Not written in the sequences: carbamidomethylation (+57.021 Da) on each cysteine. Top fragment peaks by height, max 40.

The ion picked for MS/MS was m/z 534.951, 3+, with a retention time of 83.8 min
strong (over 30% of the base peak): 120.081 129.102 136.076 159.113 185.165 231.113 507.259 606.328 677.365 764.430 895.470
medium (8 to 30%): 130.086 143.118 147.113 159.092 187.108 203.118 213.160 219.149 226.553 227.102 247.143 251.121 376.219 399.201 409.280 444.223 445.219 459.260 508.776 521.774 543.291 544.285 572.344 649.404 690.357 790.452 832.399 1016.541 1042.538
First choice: QFSVVFMDLNKFK (prob. 0.90)
Calculated mass: 1601.8276 Da
Share of listed intensity explained: 37%
Protein: Diguanylate cyclase (GGDEF) domain-containing protein (Ferpe_1152, H9UCK9)
Taxon: Fervidobacterium pennivorans
Ion assignments:
| m/z | ion |
|---|---|
| 147.113 | y1 |
| 649.404 | y5 |
| 764.430 | y6 |
| 895.470 | y7 |
| 1042.538 | y8 |
| 521.774 | y8 2+ |
| 129.102 | y1-H2O |
| 130.086 | y1-NH3 |
| 444.223 | b4-H2O |
| 543.291 | b5-H2O |
| 690.357 | b6-H2O |
| 120.081 | immonium F |

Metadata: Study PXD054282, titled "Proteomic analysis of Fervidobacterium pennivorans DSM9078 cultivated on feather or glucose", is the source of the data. The sample analysed here came from Fervidobacterium pennivorans DSM 9078. Conditions of this sample: strain: DSM 9078; genome: CP003260. Proteolytic enzyme: trypsin. Instrument: Orbitrap Exploris 480.